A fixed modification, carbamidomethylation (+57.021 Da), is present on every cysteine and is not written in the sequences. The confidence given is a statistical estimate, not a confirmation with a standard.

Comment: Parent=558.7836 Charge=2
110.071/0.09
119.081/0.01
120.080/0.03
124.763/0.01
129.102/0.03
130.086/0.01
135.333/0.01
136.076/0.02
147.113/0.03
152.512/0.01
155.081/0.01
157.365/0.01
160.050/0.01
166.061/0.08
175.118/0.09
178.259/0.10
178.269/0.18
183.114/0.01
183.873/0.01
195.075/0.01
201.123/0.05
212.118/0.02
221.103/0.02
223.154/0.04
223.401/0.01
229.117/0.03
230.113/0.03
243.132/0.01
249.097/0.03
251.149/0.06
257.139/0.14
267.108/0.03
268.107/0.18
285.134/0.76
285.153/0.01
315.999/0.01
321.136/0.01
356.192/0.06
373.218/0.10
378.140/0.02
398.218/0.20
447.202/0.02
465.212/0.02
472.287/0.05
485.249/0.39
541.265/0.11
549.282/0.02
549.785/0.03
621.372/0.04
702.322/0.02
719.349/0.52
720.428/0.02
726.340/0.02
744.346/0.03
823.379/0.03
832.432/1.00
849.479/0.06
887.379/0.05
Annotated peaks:
175.118 → y1 +R
373.218 → y3 +PT
472.287 → y4 +V
719.349 → y6 +CS
832.432 → y7 +L
485.249 → y8^2+ +H
285.134 → b2 +FH
398.218 → b3 +L
744.346 → b6 +CSV
356.192 → y3-NH3
702.322 → y6-NH3
726.340 → b6-H2O
257.139 → a2
223.154 → internal-HL-CO
251.149 → internal-HL
110.071 → Imm-H
120.080 → Imm-F
Best candidate: FHLCSVPTR
Confidence in the match: very strong
Matched intensity: 71% | Cleavages seen: 6 of 8 | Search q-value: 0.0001 | Observed mass: 1115.553 Da | Order taken from the database: C4-S5, P7-T8

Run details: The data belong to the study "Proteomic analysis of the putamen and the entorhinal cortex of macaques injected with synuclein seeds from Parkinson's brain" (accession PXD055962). Proteins were digested with trypsin. MS2 spectra: HCD, acquired on Orbitrap Fusion Lumos.